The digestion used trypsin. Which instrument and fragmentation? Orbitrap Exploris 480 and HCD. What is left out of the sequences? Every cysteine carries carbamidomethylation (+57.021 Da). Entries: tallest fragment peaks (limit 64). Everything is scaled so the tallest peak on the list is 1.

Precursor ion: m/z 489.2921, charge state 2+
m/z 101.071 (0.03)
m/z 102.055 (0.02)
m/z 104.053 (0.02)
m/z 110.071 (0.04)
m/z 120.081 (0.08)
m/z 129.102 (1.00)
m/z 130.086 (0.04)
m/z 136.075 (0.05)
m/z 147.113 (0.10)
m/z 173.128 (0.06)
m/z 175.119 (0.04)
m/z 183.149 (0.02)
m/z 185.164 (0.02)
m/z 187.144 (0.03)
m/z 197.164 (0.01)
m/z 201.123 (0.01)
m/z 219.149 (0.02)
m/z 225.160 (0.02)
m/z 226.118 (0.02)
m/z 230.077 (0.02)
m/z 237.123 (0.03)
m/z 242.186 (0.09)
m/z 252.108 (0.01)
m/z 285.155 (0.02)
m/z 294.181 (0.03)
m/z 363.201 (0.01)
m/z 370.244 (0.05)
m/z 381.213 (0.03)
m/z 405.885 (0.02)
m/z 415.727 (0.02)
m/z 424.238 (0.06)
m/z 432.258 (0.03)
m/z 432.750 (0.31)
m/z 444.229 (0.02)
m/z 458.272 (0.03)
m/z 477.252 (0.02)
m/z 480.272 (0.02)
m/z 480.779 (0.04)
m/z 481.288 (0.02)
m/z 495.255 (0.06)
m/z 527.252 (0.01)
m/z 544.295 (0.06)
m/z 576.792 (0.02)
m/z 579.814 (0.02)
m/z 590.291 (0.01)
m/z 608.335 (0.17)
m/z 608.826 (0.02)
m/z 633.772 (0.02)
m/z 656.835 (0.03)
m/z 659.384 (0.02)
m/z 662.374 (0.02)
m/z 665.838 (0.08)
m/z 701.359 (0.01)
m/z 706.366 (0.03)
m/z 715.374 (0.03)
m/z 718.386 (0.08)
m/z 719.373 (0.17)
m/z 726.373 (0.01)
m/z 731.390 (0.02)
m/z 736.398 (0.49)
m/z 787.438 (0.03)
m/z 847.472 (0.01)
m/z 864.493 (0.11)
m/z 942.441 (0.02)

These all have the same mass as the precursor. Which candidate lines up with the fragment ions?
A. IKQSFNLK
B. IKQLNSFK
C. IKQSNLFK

Candidate B.

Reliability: 0.99
Fragment matches:
mz,ion
129.102,y1-H2O
736.398,y6
432.750,y7++
608.335,y5
719.373,y6-NH3
864.493,y7
147.113,y1
242.186,b2
120.081,F immonium
718.386,y6-H2O
424.238,y7-NH3++
495.255,y4
370.244,b3
130.086,y1-NH3
480.779,p-NH3++
381.213,y3
294.181,y2
101.071,Q immonium
225.160,b2-NH3
363.201,y3-H2O
847.472,y7-NH3